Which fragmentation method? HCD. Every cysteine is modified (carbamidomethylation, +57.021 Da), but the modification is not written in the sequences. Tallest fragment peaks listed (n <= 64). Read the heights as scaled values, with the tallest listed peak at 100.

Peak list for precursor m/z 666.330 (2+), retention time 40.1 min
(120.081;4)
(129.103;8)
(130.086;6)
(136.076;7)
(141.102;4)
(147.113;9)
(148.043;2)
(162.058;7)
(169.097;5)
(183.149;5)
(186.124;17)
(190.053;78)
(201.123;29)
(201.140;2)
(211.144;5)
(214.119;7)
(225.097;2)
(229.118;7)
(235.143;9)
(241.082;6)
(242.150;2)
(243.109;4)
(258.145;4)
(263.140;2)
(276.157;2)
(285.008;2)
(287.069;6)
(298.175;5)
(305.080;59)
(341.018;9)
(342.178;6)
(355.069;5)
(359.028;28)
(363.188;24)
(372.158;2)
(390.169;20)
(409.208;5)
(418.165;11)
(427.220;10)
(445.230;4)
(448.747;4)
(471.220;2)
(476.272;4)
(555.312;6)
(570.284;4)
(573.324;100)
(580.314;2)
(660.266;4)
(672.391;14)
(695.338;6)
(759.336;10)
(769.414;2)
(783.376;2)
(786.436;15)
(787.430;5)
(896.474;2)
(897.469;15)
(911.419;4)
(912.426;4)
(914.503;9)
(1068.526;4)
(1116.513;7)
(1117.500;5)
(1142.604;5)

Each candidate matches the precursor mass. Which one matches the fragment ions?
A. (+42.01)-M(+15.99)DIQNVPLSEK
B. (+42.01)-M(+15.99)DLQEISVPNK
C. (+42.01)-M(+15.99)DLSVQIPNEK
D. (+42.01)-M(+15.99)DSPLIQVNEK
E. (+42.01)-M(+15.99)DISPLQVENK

A, peptide (+42.01)-M(+15.99)DIQNVPLSEK.

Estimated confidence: firm, 99%
Assignments:
ion	m/z
y1-H2O	129.10
y1-NH3	130.09
y1	147.11
a1	162.06
internal PL-CO	183.15
internal NV-CO	186.12
b1	190.05
internal LS	201.12
internal PL	211.14
internal NV	214.12
internal DI	229.12
b2-CH4SO	241.08
internal IQ	242.15
internal QN	243.11
y2-H2O	258.15
y2	276.16
b2-H2O	287.07
internal PLS	298.18
b2	305.08
internal QNV	342.18
y3	363.19
a3	390.17
b3	418.17
internal PLSE	427.22
y8-H2O 2+	448.75
internal DIQN	471.22
y4	476.27
y5-H2O	555.31
y5	573.32
b5	660.27
y6	672.39
b6-CH4SO	695.34
b6	759.34
y7-NH3	769.41
y7	786.44
y8-NH3	897.47
y8	914.50
y10	1142.60